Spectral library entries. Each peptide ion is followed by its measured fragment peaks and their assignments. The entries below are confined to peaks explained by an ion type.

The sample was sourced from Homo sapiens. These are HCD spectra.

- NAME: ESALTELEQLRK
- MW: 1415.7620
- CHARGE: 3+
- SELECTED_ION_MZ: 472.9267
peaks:
147.113 (9)[y1] 157.133 (13)[internal-AL-CO] 159.076 (6)[internal-SA] 185.128 (5)[internal-AL]
187.144 (6)[internal-LT-CO] 189.087 (7)[a2] 197.128 (8)[internal-LT-H2O] 199.071 (9)[b2-H2O]
203.103 (17)[internal-TE-CO] 213.087 (4)[internal-TE-H2O] 215.139 (13)[internal-LT] 217.081 (4)[b2]
231.097 (26)[internal-TE] 243.133 (5)[internal-EL] 270.108 (4)[b3-H2O] 303.214 (7)[y2]
326.171 (5)[internal-LTE-H2O] 344.180 (6)[internal-LTE] 393.746 (19)[y6^2] 449.261 (16)[y7-H2O^2]
458.266 (19)[y7^2] 484.237 (4)[b5-H2O] 499.784 (9)[y8-H2O^2] 508.790 (100)[y8^2]
544.357 (25)[y4] 556.329 (9)[y9-H2O^2] 565.332 (33)[y9^2] 591.846 (5)[y10-H2O^2]
600.850 (16)[y10^2] 644.367 (4)[y11^2] 673.399 (44)[y5] 769.455 (4)[y6-NH3]
786.483 (50)[y6] 915.525 (19)[y7] 1016.573 (17)[y8]
$$$$
Match confidence: very high, 99%

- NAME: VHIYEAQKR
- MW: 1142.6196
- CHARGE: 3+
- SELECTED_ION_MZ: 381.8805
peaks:
110.072 (62)[imm(H)] 136.075 (39)[imm(Y)] 175.119 (42)[y1] 207.628 (4)[y3-NH3^2]
209.139 (20)[a2] 223.155 (46)[internal-HI-CO] 237.134 (81)[b2] 243.148 (4)[y4-NH3^2]
249.159 (48)[internal-IY-CO] 251.150 (28)[internal-HI] 251.658 (26)[y4^2] 265.118 (7)[internal-YE-CO]
277.155 (15)[internal-IY] 293.111 (7)[internal-YE] 303.213 (33)[y2] 316.181 (5)[y5^2]
348.857 (98)[y8^3] 349.191 (100)[y8^3 iso1] 350.218 (23)[b3] 397.713 (40)[y6^2]
413.264 (4)[y3-H2O] 414.249 (7)[y3-NH3] 431.276 (31)[y3] 454.254 (44)[y7^2]
485.286 (12)[y4-NH3] 502.309 (54)[y4] 513.279 (5)[b4] 522.782 (7)[y8^2]
543.257 (16)[internal-HIYE] 631.352 (82)[y5] 794.413 (65)[y6]
$$$$
Match confidence: very high, 99%

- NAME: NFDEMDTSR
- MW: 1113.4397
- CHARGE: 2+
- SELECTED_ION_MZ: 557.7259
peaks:
120.081 (38)[imm(F)] 158.092 (1)[y1-NH3] 175.119 (7)[y1] 234.123 (77)[a2]
245.092 (8)[b2-NH3] 245.122 (1)[y2-NH3] 262.118 (19)[b2] 262.150 (4)[y2]
359.132 (2)[b3-H2O] 360.117 (5)[b3-NH3] 363.198 (22)[y3] 377.145 (6)[b3]
392.141 (2)[internal-FDE] 460.213 (3)[y4-H2O] 461.200 (1)[y4-NH3] 478.225 (23)[y4]
609.265 (31)[y5] 720.295 (8)[y6-H2O] 738.307 (39)[y6] 835.319 (8)[y7-H2O]
853.334 (100)[y7] 1000.399 (5)[y8]
$$$$
Match confidence: very high, 99%

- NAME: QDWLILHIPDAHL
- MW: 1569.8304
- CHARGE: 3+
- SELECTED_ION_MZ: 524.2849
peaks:
101.072 (8)[a1] 110.072 (100)[imm(H)] 132.102 (3)[y1] 159.092 (42)[imm(W)]
181.109 (3)[internal-AH-CO] 199.181 (7)[internal-LI-CO] 209.104 (11)[internal-AH] 213.087 (3)[internal-PD]
226.082 (6)[b2-H2O] 227.066 (6)[b2-NH3] 227.176 (5)[internal-LI] 244.093 (5)[b2]
251.150 (27)[y2-H2O] 269.161 (19)[y2] 272.176 (6)[internal-WL-CO] 284.124 (3)[internal-PDA]
300.171 (5)[internal-WL] 302.114 (5)[internal-DW] 340.198 (16)[y3] 364.234 (19)[internal-ILH]
401.714 (11)[y7^2] 412.161 (4)[b3-H2O] 413.146 (12)[b3-NH3] 415.197 (3)[internal-DWL]
421.183 (14)[internal-PDAH] 444.739 (5)[b7-H2O^2] 458.256 (4)[y8^2] 477.319 (5)[internal-LILH]
514.798 (5)[y9^2] 526.231 (4)[b4-NH3] 534.268 (10)[y5-H2O] 552.278 (55)[y5]
571.339 (3)[y10^2] 638.330 (12)[b5-H2O] 647.351 (3)[y6-H2O] 665.362 (12)[y6]
751.414 (13)[b6-H2O] 802.421 (7)[y7] 915.507 (3)[y8]
$$$$
Match confidence: very high, 99%